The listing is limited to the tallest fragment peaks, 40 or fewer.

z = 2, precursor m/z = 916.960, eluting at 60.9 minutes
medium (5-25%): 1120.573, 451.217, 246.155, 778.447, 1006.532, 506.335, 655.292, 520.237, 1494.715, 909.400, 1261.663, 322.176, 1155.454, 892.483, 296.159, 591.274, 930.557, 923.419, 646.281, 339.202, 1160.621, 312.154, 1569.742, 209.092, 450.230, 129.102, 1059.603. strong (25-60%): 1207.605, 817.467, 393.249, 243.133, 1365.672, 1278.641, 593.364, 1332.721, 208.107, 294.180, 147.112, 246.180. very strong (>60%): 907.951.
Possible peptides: {"QPLESASNNNGQSLFVK": "99%"}
Modified residues: none
Chemical formula: C78H125N23O28
Theoretical neutral mass: 1831.9064 Da
Matched intensity: 67%
Protein match: Replication factor A protein 2 (RFA2, P26754)
Protein positions: 183-199
Fragment annotation: y1-H2O at 129.10; y1 at 147.11; b2-H2O at 208.11; b2-NH3 at 209.09; int LE at 243.13; y2 at 246.18; b3-NH3 at 322.18; b3 at 339.20; y3 at 393.25; b4-H2O at 450.23; b4-NH3 at 451.22; y4 at 506.34; y5 at 593.36; y7 at 778.45; y8 at 892.48; precursor-H2O 2+ at 907.95; b9-H2O at 923.42; y9 at 1006.53; y10 at 1120.57; y11 at 1207.61; y12 at 1278.64; y13 at 1365.67; y14 at 1494.72

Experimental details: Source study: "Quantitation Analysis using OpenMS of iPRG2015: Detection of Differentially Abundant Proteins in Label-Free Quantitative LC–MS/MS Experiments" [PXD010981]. Sample: Saccharomyces cerevisiae. enzyme=trypsin. Instrument: Q Exactive, HCD.